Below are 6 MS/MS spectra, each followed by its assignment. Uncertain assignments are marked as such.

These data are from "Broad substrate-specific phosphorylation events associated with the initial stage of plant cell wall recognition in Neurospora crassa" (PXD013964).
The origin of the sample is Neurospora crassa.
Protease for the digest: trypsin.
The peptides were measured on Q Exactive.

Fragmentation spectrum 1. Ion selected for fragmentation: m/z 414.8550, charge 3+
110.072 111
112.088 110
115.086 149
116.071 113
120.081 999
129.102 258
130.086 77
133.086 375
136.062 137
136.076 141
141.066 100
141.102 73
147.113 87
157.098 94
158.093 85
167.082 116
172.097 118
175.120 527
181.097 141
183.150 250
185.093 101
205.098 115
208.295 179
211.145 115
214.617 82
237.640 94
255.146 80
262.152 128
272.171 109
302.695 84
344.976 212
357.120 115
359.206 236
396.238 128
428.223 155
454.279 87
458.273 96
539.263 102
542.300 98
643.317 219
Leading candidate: FGSPISQS[Phospho]PSR (98%)
Theoretical neutral mass: 1241.5442 Da | Protein match: Spindle poison sensitivity protein Scp3 (NCU05007, Q7RWD0) | Taxon: Neurospora crassa | Residues whose order the peaks leave open: F1-G2, S3-S8
Peaks accounted for: 175.120 y1+ | 262.152 y2+ | 359.206 y3+ | 205.098 b2+ | 158.093 y1-NH3+ | 428.223 y4-H3PO4+ | 214.617 y4-H3PO4++ | 643.317 y6-H3PO4+ | 112.088 R-NH3 immonium | 120.081 F immonium

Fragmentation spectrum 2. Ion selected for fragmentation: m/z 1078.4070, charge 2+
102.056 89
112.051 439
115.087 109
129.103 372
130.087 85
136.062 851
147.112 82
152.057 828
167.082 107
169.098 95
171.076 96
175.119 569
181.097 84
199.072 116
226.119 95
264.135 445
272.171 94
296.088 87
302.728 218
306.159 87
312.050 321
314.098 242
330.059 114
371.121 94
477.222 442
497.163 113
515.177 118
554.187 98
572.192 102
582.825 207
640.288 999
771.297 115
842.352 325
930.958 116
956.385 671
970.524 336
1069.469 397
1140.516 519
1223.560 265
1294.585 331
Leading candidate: S[Phospho]EDGSGGQAM[Oxidation]ALNSDYGNMR (85%); or SEDGS[Phospho]GGQAM[Oxidation]ALNSDYGNMR (15%)
These differ only in where the modification sits.
Theoretical neutral mass: 2154.7984 Da | Protein match: Exocyst complex component Sec3 (NCU09869, V5IM27) | Taxon: Neurospora crassa | Residues whose order the peaks leave open: S1-M10, S14-D15, G17-N18
Peaks accounted for, assuming the first: 175.119 y1+ | 306.159 y2+ | 477.222 y4+ | 640.288 y5+ | 842.352 y7+ | 956.385 y8+ | 1069.469 y9+ | 1140.516 y10+ | 1294.585 y12-CH4SO+ | 199.072 b2-H3PO4+ | 314.098 b3-H3PO4+ | 371.121 b4-H3PO4+ | 515.177 b6-H3PO4+ | 572.192 b7-H3PO4+ | 771.297 b9-H3PO4+ | 102.056 E immonium

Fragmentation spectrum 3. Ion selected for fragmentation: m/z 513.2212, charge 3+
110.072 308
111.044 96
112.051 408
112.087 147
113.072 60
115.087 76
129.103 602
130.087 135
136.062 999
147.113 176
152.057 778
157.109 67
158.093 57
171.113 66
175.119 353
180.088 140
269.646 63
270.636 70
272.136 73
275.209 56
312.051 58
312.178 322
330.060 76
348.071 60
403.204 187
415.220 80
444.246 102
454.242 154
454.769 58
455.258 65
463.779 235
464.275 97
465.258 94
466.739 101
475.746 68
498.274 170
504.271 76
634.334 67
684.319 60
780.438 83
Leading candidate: RDSGLS[Phospho]ASSGHGGNR (50%); or RDSGLSAS[Phospho]SGHGGNR (25%); or RDS[Phospho]GLSASSGHGGNR (15%)
These differ only in where the modification sits.
Protein match: Cation-transporting ATPase (NCU10143, A7UWZ1) | Taxon: Neurospora crassa
Peaks accounted for, assuming the first: 175.119 y1+ | 403.204 y4+ | 270.636 y5++ | 684.319 y7+ | 272.136 b2+ | 180.088 b3++ | 157.109 y1-H2O+ | 158.093 y1-NH3+ | 110.072 H immonium | 112.087 R-NH3 immonium

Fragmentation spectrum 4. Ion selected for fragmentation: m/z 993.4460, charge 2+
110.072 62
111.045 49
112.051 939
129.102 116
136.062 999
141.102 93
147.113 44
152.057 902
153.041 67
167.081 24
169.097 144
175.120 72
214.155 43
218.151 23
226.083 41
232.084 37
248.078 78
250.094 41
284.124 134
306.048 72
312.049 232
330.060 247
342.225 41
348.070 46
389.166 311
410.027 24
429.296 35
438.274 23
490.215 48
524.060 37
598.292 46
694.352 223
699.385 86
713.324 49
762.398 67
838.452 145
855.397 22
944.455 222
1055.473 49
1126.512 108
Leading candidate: RAVSS[Phospho]DDAAAEAPTTSSAAK (45%); or RAVS[Phospho]SDDAAAEAPTTSSAAK (45%)
These differ only in where the modification sits.
Protein match: COP9 signalosome complex subunit 6 (csn-6, Q7S8C8) | Taxon: Neurospora crassa
Peaks accounted for, assuming the first: 147.113 y1+ | 218.151 y2+ | 762.398 y8+ | 129.102 y1-H2O+ | 598.292 b6-H3PO4+ | 713.324 b7-H3PO4+ | 855.397 b9-H3PO4+ | 1055.473 b11-H3PO4+ | 1126.512 b12-H3PO4+ | 944.455 p-H3PO4++

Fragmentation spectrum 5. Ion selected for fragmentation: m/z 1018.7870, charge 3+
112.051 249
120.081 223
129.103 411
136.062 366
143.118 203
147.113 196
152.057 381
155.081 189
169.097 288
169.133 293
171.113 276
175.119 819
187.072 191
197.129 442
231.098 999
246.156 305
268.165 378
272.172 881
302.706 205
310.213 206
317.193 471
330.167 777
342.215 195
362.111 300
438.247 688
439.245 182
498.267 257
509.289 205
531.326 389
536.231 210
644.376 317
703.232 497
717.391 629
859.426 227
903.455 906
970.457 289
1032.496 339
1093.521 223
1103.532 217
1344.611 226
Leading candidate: GLAGASNPALM[Oxidation]AGGLDAEGS[Phospho]DAEGEGETLAAR (75%); or GLAGAS[Phospho]NPALM[Oxidation]AGGLDAEGSDAEGEGETLAAR (15%)
These differ only in where the modification sits.
Protein match: Uncharacterized protein (NCU08420, Q7SBY8) | Taxon: Neurospora crassa
Peaks accounted for, assuming the first: 175.119 y1+ | 246.156 y2+ | 317.193 y3+ | 531.326 y5+ | 717.391 y7+ | 903.455 y9+ | 1032.496 y10+ | 1103.532 y11+ | 171.113 b2+ | 1344.611 y14-H3PO4+ | 143.118 a2+

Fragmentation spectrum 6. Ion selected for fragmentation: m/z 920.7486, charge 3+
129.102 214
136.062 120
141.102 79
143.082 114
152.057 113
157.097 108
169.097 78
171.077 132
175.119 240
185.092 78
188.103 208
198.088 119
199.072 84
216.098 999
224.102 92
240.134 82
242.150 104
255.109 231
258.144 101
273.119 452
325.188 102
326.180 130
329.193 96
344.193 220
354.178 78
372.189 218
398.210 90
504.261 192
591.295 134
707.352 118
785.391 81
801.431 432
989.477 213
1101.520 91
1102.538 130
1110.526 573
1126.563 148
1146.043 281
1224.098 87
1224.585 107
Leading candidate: NTGVAPSSASQYSRDEAAS[Phospho]PLSPTMR (80%)
Peaks accounted for: 175.119 y1+ | 504.261 y4+ | 591.295 y5+ | 801.431 y7+ | 216.098 b2+ | 273.119 b3+ | 372.189 b4+ | 785.391 b9+ | 1110.526 y21-H3PO4++ | 1146.043 y22-H3PO4++ | 1224.098 y24-H3PO4++ | 198.088 b2-H2O+ | 199.072 b2-NH3+ | 255.109 b3-H2O+ | 354.178 b4-H2O+ | 188.103 a2+ | 344.193 a4+ | 129.102 int GV-CO | 141.102 int AP-CO | 143.082 int AA | 157.097 int GV | 169.097 int AP | 185.092 int PS | 240.134 int TGV-H2O | 258.144 int TGV | 325.188 int GVAP